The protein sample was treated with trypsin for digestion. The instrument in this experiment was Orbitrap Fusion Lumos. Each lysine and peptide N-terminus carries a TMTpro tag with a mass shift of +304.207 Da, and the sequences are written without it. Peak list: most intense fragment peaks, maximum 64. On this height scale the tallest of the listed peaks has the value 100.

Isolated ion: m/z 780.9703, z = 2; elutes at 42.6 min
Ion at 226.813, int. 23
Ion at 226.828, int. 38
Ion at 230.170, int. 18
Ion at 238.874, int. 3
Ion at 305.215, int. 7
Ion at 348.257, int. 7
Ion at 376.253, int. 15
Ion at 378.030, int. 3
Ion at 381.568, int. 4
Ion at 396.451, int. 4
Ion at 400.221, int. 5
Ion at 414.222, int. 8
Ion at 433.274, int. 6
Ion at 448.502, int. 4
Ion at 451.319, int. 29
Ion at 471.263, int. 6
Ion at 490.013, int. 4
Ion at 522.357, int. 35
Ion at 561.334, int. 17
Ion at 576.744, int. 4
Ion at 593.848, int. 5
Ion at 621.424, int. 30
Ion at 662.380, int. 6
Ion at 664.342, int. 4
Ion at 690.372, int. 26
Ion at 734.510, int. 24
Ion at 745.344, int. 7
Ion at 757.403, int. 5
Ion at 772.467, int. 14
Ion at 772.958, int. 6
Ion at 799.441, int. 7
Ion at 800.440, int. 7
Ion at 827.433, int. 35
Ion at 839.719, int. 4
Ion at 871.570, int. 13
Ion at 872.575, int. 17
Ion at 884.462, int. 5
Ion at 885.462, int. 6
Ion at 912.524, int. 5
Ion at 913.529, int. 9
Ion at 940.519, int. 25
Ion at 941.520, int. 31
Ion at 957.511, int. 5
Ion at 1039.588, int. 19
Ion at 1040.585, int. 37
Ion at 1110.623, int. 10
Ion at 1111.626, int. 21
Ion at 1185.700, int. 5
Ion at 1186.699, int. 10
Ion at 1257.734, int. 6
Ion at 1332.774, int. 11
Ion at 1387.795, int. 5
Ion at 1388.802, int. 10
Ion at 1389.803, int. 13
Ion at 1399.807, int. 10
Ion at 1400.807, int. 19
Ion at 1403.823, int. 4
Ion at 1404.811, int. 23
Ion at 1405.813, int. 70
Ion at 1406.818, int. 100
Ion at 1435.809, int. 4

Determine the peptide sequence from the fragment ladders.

Precursor (2+) at m/z 780.9703: neutral mass 1559.926 Da.

y ladder as read from the C-terminus, with water plus a proton (19.018) as the base:
y1 451.319: +432.301 = K(+304.21)
y2 522.357: +71.038 = A
y3 621.424: +99.067 = V
y4 734.510: +113.086 = L/I
y5 871.570: +137.060 = H
y 1185.700: +314.130 = a mass that would fit Q + W
Step from the final y ion to the whole peptide (MH+): 375.23 = A with the terminal +304.21

Starting from a proton (1.007), the b series reads from the N-terminus:
b1 376.253: +375.246 = A with the terminal +304.21
b2 433.274: +57.021 = G
b3 561.334: +128.060 = Q
b4 690.372: +129.038 = E
b5 827.433: +137.061 = H
b6 940.519: +113.086 = L/I
b7 1039.588: +99.069 = V
b8 1110.623: +71.035 = A
Delta (MH+ - H2O - last b): 432.30 = K(+304.21)

matched_peptide = AGQEHLVAK; calculated_mass = 1559.928 Da. The mass differences alone cannot distinguish L from I.

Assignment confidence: very high
Assignments: b5 827.433 | y2 522.357 | y3 621.424 | y1 451.319 | b4 690.372 | b6 940.519 | y4 734.510 | b7 1039.588 | b3 561.334 | b1 376.253 | prec-NH3++ 772.467 | y5 871.570 | b8 1110.623 | b5++ 414.222 | a1 348.257 | cleaved tag 305.215 | a5 iso1 800.440 | a5 799.441 | a4 662.380 | b2 433.274 | y8 1185.700 | a6 912.524